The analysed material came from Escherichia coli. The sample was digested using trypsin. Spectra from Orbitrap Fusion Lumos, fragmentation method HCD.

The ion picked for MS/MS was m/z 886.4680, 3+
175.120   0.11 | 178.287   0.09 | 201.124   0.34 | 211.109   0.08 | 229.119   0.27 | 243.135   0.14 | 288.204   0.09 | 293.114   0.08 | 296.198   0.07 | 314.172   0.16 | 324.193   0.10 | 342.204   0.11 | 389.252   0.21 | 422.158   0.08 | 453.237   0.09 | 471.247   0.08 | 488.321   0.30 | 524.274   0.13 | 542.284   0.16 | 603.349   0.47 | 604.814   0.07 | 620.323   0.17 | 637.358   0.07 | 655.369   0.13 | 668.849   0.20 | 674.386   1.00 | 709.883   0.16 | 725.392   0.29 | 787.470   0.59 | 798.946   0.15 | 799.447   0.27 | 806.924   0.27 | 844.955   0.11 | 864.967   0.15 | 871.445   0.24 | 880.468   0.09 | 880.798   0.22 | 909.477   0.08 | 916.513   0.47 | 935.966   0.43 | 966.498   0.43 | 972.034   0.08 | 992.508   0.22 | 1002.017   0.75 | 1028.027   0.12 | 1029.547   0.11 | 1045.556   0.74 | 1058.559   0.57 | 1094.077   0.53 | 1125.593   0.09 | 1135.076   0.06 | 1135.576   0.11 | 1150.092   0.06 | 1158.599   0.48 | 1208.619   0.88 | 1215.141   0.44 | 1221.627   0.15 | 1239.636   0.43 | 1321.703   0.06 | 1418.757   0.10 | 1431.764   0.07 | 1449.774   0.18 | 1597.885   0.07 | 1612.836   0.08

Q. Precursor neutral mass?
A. Applying (m/z − 1.00728) × 3 yields 2656.382 Da.

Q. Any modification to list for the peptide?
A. No, nothing to report.

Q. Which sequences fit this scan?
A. EVLEALANERNPLYEEIADVTIR
Reliability: secure, 99%

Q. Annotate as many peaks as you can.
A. {"y1": 175.12, "a2": 201.12, "b2-H2O": 211.11, "b2": 229.12, "LE internal": 243.14, "y2": 288.20, "YE internal": 293.11, "LEA internal": 314.17, "b3-H2O": 324.19, "b3": 342.20, "y3": 389.25, "YEE internal": 422.16, "b4-H2O": 453.24, "b4": 471.25, "y4": 488.32, "b5-H2O": 524.27, "b5": 542.28, "y5": 603.35, "y10^2": 604.81, "b11^2": 620.32, "b6-H2O": 637.36, "b6": 655.37, "b12^2": 668.85, "y6": 674.39, "y12^2": 709.88, "b13^2": 725.39, "y7": 787.47, "b14^2": 806.92, "y14^2": 844.96, "b15^2": 871.45, "prec-H2O^3": 880.47, "prec-NH3^3": 880.80, "y15^2": 909.48, "y8": 916.51, "b16^2": 935.97, "y16^2": 966.50, "b17^2": 992.51, "y17^2": 1002.02, "b18^2": 1028.03, "y9": 1045.56, "y18^2": 1058.56, "y19^2": 1094.08, "b10": 1125.59, "b20^2": 1135.08, "b20^2+i": 1135.58, "y20-NH3^2": 1150.09, "y20^2": 1158.60, "y10": 1208.62, "y21^2": 1215.14, "b11-H2O": 1221.63, "b11": 1239.64, "y11": 1321.70, "y12": 1418.76, "b13-H2O": 1431.76, "b13": 1449.77, "b14": 1612.84}

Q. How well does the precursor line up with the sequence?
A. Calculated m/z: 886.4642; error: +4.3 ppm.

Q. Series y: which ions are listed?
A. y1, y2, y3, y4, y5, y6, y7, y8, y9, y10, y11, y12, y14, y15, y16, y17, y18, y19, y20 and y21.

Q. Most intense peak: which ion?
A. m/z 674.386 corresponds to y6, i.e. the last 6 residues (ADVTIR), charge 1+.